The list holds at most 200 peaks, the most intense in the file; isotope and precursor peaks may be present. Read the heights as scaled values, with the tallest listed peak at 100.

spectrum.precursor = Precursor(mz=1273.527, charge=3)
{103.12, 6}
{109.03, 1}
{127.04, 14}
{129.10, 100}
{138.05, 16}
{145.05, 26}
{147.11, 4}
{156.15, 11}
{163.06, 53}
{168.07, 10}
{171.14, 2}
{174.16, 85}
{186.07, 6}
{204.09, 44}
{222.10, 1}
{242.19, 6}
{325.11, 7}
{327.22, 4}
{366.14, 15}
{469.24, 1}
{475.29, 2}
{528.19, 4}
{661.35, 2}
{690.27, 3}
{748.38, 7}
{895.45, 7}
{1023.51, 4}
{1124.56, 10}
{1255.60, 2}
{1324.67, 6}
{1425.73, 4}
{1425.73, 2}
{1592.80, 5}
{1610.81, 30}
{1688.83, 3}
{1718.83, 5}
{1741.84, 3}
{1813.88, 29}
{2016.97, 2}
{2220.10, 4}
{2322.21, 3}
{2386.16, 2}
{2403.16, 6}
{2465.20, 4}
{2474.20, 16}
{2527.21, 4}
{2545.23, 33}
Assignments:
| m/z | ion |
|---|---|
| 147.11 | y(1) +K |
| 475.29 | y(4) +SLQ |
| 661.35 | y(6) +AD |
| 748.38 | y(7) +S |
| 895.45 | y(8) +F |
| 1023.51 | y(9) +Q |
| 1124.56 | y(10) +T |
| 1324.67 | y(12) +SL |
| 1425.73 | y(13) +T |
| 129.10 | y(1)-H2O |
| 469.24 | b(5)-H2O |
| 138.05 | ox HexNAc fragment |
| 168.07 | ox HexNAc-2H2O |
| 186.07 | ox HexNAc-H2O |
| 204.09 | ox HexNAc |
| 366.14 | ox HexHexNAc |
| 528.19 | ox Hex2HexNAc |
| 1610.81 | Y0 |
| 1813.88 | Y1 |
| 2016.97 | Y2 |
Assignment: NATSLTQFSADSLQK, glycosylated (about 2206 Da of glycan, composition uncertain), taking the precursor as the M+2 isotope peak [0.90]
Observed mass: 3817.559 Da

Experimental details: The digest was prepared with trypsin.